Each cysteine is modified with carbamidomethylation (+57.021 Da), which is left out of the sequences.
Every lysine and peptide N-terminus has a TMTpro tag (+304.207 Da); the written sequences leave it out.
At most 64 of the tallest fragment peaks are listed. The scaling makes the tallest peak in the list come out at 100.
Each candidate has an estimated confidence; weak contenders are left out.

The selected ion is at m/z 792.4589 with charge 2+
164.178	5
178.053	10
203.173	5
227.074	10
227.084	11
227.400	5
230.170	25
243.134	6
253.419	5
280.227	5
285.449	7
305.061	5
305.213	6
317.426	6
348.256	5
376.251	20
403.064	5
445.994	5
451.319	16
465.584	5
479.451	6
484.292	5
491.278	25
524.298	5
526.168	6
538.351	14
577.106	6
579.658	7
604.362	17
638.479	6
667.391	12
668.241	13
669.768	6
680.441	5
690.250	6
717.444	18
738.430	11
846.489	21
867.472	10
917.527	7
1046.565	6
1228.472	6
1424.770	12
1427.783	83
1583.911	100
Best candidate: ADLLEAESK 99%
Modified residues: only the fixed ones
Monoisotopic mass: 1582.9063 Da
Precursor neutral mass: 1582.903 Da
Fragment assignments: precursor 1583.911, b2 491.278, b5 846.489, b1 376.251, b4 717.444, b3 604.362, y1 451.319, y2 538.351, y3 667.391, y4 738.430, y5 867.472, b6 917.527, b7 1046.565, intact tag 305.213, a1 348.256

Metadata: The proteins had been digested by trypsin. Acquisition instrument: Orbitrap Exploris 480. The software merged each recognised isotope cluster into one peak at charge 1.